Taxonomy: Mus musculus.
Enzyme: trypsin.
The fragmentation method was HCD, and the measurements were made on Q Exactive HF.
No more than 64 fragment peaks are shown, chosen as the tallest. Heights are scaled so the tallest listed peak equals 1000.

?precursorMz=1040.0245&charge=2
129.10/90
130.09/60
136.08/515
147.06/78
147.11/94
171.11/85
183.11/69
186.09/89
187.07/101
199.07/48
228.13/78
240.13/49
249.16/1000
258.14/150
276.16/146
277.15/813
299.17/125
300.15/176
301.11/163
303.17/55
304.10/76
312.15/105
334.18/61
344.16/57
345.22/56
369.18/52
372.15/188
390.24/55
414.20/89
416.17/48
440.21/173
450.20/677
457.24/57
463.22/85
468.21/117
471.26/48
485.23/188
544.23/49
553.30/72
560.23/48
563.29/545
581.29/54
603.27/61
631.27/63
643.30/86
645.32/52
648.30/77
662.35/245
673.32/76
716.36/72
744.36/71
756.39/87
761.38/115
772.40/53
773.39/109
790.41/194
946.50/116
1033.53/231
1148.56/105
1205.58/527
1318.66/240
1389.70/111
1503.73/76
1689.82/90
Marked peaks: 129.10 is y1-H2O, 130.09 is y1-NH3, 136.08 is imm(Y), 147.11 is y1, 171.11 is int IG, 186.09 is int NA, 187.07 is int GE, 228.13 is int VQ, 249.16 is a2, 258.14 is y2-H2O, 276.16 is y2, 277.15 is b2, 299.17 is int NAL, 300.15 is int IGE, 301.11 is int GEN, 304.10 is int C(pam)E, 334.18 is int YIG, 372.15 is int GENA, 390.24 is b3, 414.20 is int IGEN, 450.20 is y3, 463.22 is int YIGE, 563.29 is y4, 662.35 is y5, 673.32 is b6-NH3, 744.36 is b7-NH3, 761.38 is b7, 772.40 is y6-H2O, 773.39 is y6-NH3, 790.41 is y6, 946.50 is y8, 1033.53 is y9, 1148.56 is y10, 1205.58 is y11, 1318.66 is y12, 1389.70 is y13, 1503.73 is y14, 1689.82 is y16
Interpretation: LYIGENALGDSGVQVLC(pam)EK
Match probability: 90%
Could also be: none
Error: -0.5 ppm; Share of listed intensity explained: 80%; Cleavages seen: 15 of 18; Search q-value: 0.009; Protein match: NACHT, LRR and PYD domains-containing protein 3 (Nlrp3, Q8R4B8); Taxon: Mus musculus; Neutral mass: 2078.034 Da; Residues the ladder does not order: L1-Y2, G4-E5, G12-V13